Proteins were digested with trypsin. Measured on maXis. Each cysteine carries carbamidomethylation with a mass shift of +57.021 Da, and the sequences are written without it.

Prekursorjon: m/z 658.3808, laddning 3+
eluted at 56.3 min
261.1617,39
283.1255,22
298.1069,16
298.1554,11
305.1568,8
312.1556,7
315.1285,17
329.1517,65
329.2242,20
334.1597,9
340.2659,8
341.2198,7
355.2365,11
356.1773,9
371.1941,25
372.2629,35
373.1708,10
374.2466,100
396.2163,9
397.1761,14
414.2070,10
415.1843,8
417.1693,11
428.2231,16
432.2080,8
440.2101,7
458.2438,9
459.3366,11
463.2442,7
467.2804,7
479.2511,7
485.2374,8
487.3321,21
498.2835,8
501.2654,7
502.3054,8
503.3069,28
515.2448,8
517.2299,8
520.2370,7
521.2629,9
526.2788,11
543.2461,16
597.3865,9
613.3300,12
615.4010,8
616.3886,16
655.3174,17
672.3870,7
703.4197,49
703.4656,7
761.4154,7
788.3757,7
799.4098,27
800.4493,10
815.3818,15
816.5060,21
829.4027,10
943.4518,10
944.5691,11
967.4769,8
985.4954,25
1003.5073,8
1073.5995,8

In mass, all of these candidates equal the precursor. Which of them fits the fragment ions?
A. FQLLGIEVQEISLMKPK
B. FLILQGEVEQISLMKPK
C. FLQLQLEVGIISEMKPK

B = FLILQGEVEQISLMKPK. Per candidate, the matched b and y ions number 7 for A, 11 for B and 5 for C.

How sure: secure, 98%
Fragment assignments: b3 374.2466; y6 703.4197; b2 261.1617; y3 372.2629; y4 503.3069; internal-EQI 371.1941; b4 487.3321; y7 816.5060; y5 616.3886; y3-NH3 355.2365; a4 459.3366; y8 944.5691; y14²⁺ 800.4493; b5-H2O 597.3865; y9 1073.5995; internal-GEVE 415.1843